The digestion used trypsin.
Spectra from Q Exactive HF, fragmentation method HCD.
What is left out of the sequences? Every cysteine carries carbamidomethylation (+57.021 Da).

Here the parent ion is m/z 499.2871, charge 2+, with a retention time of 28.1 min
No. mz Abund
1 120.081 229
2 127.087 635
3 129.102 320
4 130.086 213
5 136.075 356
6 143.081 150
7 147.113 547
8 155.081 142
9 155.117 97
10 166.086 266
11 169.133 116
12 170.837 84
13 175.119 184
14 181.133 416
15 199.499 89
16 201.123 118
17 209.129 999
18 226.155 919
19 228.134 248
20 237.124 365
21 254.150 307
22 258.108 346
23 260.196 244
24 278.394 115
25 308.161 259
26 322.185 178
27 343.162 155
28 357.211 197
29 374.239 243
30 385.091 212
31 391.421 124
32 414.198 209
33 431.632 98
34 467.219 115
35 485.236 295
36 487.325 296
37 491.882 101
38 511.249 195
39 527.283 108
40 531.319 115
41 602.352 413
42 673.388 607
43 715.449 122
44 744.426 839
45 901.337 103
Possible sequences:
#1 [+26.0157]-QVAADLNIK (confidence 85%)
PTMs: an acetaldehyde adduct on the N-terminus
Error: -0.7 ppm
Intensity explained: 63%
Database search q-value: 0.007
Observed mass: 996.560 Da
Annotation:
y1: 147.11
y2: 260.20
y3: 374.24
y4: 487.33
y5: 602.35
y6: 673.39
y7: 744.43
b1: 155.08
b2: 254.15
b5: 511.25
y1-H2O: 129.10
y1-NH3: 130.09
y3-NH3: 357.21
b2-NH3: 237.12
b3-NH3: 308.16
a1: 127.09
a2: 226.16
internal AA: 143.08
internal LN: 228.13
internal AAD: 258.11
internal DLN: 343.16
internal ADLN: 414.20